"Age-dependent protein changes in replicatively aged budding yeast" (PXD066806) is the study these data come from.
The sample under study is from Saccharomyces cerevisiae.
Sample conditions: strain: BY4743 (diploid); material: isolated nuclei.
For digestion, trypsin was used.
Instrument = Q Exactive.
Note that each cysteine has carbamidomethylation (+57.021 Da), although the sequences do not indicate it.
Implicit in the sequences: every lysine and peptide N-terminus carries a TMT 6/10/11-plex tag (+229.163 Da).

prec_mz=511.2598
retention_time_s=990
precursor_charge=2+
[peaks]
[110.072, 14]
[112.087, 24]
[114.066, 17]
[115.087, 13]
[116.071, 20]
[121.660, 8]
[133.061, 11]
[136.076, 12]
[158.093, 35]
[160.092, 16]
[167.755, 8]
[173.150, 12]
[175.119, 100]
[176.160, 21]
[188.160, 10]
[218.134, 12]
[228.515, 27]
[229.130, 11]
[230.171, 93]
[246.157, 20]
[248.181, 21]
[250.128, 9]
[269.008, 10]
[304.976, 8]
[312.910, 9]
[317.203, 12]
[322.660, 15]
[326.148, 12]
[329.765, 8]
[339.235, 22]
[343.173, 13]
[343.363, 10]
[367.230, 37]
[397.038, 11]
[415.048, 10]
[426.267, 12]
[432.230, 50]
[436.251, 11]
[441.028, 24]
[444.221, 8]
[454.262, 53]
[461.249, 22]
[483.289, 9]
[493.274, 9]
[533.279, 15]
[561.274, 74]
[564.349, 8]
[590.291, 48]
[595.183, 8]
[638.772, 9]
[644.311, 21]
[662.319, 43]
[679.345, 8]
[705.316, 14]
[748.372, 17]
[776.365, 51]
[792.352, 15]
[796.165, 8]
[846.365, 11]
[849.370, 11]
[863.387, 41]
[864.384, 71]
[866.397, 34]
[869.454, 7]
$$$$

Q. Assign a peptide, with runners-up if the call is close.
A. SDETNAR (0.99)

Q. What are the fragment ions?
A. 175.119 (y1) | 246.157 (y2) | 461.249 (y4) | 590.291 (y5) | 705.316 (y6) | 317.203 (b1) | 432.230 (b2) | 561.274 (b3) | 662.319 (b4) | 776.365 (b5) | 158.093 (y1-NH3) | 229.130 (y2-NH3) | 343.173 (y3-NH3) | 444.221 (y4-NH3) | 644.311 (b4-H2O) | 533.279 (a3) | 748.372 (a5) | 112.087 (imm. R-NH3) | 230.171 (intact tag)

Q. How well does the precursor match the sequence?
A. The calculated value is m/z 511.2592, and the resulting error is +1.1 ppm.

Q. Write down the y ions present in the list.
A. y1, y2, y4, y5 and y6.

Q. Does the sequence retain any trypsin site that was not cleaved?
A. None present.

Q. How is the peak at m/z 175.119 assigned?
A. The signal at m/z 175.119 corresponds to y1, namely the last residue (R), charge 1+.